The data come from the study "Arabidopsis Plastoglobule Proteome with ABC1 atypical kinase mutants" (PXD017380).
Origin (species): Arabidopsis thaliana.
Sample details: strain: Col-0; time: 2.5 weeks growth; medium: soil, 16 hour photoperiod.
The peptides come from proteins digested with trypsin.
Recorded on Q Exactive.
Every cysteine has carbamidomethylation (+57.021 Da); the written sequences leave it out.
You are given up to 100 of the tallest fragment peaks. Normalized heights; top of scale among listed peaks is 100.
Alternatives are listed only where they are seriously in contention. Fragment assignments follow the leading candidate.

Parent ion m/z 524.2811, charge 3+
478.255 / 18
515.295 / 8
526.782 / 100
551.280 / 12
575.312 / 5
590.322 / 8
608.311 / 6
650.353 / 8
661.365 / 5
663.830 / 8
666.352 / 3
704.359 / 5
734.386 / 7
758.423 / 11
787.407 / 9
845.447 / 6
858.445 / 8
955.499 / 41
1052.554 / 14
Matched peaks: 551.280 is y5 | 650.353 is y6 +V | 787.407 is y7 +H | 858.445 is y8 +A | 955.499 is y9 +P | 478.255 is y9 2+ | 1052.554 is y10 +P | 526.782 is y10 2+ | 608.311 is y11 2+ +Y | 663.830 is y12-H2O 2+
Putative peptide: LIEYPPAHVSTSTR
Confidence: confident, 99%
Other contenders: none close
Modifications: none | Formula: C70H111N19O22 | Precursor error: +4.0 ppm | Matched intensity: 80% | Measured neutral mass: 1569.821 Da | Order not fixed by the main ion series: L1-E3, S10-R14